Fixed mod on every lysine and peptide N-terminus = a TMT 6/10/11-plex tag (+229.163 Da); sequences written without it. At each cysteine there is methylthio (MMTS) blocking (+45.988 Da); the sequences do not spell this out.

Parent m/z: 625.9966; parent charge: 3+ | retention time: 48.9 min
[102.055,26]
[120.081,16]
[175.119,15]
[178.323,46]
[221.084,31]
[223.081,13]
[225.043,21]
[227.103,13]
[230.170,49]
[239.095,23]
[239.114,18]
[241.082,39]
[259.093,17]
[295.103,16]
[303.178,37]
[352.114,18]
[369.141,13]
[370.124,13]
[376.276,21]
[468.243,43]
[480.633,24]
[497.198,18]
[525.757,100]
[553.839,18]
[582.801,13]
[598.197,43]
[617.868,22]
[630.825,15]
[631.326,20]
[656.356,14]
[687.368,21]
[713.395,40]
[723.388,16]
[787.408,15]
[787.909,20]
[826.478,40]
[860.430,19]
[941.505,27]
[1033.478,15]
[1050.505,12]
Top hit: TGREFDDLPLAEQR (99%)
Modified residues: only the fixed ones; Calculated mass: 1874.9689 Da; Mass error: -0.5 ppm; Matched intensity: 53%; Bond coverage: 7 of 13; Organism: Mus musculus; Specificity: one end was not made by the enzyme; Order not shown by the fragments: T1-D6, A11-E12
Fragment ions: 525.757 (b7²⁺); 230.170 (tag ion); 468.243 (b6²⁺); 826.478 (y7); 713.395 (y6); 303.178 (y2); 941.505 (y8); 102.055 (Imm-E); 687.368 (b10²⁺); 787.909 (b12²⁺+i); 631.326 (b9²⁺+i); 120.081 (Imm-F); 175.119 (y1); 630.825 (b9²⁺); 787.408 (b12²⁺); 1033.478 (b7-NH3); 656.356 (b4-NH3); 1050.505 (b7)

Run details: In terms of species, the sample is from Mus musculus. Sample details: strain: C57BL/6J; material: quadriceps muscle; extract: TiO2 phosphopeptide enrichment (acetyl-lysine flow-through); sex: male; mixed groups: young, aged, aged + Corylin, pooled reference. The peptides come from proteins digested with trypsin. Data acquired on Orbitrap Fusion Lumos.